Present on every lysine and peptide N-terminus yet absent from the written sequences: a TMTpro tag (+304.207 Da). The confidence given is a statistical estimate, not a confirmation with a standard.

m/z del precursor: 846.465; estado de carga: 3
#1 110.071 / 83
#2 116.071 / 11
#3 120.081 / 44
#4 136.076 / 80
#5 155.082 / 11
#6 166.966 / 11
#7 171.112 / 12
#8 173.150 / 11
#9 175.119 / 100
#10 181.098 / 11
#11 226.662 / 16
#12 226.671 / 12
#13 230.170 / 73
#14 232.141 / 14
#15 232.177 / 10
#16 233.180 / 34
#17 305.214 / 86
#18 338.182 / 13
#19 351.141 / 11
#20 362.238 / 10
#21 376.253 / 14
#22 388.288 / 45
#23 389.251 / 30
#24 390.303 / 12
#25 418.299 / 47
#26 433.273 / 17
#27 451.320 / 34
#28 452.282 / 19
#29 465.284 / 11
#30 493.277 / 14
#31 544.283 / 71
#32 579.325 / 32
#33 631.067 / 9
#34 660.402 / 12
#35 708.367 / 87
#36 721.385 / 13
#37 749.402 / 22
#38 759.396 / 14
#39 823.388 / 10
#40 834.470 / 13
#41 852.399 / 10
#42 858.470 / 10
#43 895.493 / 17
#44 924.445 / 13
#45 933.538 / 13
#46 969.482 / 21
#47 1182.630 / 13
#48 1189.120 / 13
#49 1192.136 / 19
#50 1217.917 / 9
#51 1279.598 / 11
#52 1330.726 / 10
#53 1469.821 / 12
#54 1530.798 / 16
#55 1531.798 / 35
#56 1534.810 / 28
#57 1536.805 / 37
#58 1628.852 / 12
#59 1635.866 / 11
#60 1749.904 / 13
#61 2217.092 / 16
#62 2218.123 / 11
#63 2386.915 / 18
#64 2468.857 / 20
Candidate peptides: {"LSEDYGVLKTDEGIAYR": "near certain"}
Modified residues: only the fixed ones; Molecular formula: C101[13C]14H183N23[15N]4O36; Calculated monoisotopic mass: 2536.3670 Da; Bonds covered: 10 of 16; Protein: Peroxiredoxin-2 (PRDX2, P32119); Location: 111-127
What each peak is: 136.076: Y immonium; 175.119: y1; 305.214: tag ion; 338.182: y2; 390.303: a1; 418.299: b1; 579.325: y5; 708.367: y6; 749.402: b4; 823.388: y7; 924.445: y8; 969.482: b6; 1469.821: y10

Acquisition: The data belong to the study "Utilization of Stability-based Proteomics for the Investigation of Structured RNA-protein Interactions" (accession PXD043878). The sample material stems from Homo sapiens. The sample: strain: LNCaP; material: nuclear lysate. Proteins were cut into peptides with trypsin. The spectra come from Orbitrap Exploris 480, and fragmentation was by HCD.